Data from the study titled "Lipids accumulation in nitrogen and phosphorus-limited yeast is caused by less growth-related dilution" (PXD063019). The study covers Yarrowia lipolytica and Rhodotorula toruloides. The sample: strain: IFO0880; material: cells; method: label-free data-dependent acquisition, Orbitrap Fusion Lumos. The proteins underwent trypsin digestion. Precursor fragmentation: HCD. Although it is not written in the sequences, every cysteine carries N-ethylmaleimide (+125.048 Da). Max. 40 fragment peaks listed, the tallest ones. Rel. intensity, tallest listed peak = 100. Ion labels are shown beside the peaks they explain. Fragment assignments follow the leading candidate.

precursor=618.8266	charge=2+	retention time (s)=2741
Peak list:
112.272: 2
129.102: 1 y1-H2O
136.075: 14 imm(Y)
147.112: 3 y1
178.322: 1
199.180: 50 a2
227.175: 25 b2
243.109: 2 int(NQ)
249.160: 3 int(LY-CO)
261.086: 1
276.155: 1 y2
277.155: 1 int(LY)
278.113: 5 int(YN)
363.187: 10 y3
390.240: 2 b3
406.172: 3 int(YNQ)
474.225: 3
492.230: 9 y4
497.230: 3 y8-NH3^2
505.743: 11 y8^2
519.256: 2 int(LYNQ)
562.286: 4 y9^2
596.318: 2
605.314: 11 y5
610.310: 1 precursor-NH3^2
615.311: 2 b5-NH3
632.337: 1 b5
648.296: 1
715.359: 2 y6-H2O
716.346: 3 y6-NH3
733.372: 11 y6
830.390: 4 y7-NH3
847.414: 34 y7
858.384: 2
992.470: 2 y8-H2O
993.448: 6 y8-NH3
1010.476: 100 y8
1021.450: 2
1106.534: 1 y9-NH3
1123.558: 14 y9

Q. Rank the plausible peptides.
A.
1) LLYNQLESEK | very high, 99%

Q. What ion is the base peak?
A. Ion y8 is the peak at m/z 1010.476: the last 8 residues (YNQLESEK), charge 1+.